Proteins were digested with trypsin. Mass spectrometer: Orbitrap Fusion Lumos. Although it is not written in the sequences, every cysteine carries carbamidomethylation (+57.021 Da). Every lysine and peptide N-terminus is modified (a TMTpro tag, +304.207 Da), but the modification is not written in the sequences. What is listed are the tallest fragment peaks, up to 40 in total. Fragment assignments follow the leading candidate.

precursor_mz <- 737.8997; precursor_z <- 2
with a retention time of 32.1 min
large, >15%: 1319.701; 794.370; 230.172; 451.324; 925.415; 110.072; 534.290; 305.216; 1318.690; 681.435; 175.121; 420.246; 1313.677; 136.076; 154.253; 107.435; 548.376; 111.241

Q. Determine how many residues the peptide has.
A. Its length is 7 residues.

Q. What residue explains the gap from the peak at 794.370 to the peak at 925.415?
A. Gap: 131.045 | Match: methionine (M) | Residue mass: 131.040

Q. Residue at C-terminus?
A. That is lysine (K).

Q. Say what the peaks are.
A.
| m/z | ion |
|---|---|
| 305.22 | intact tag |
| 420.25 | b1+ |
| 451.32 | y1+ |
| 534.29 | b2+ |
| 681.44 | y3+ |
| 794.37 | b4+ |
| 925.42 | b5+ |

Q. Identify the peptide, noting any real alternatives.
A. DNMEMVK
P(correct): 98%

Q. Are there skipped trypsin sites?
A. No.

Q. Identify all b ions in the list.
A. b1, b2, b4 and b5.

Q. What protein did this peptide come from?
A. 85/88 kDa calcium-independent phospholipase A2 (Pla2g6, P97819), residues 361 to 367.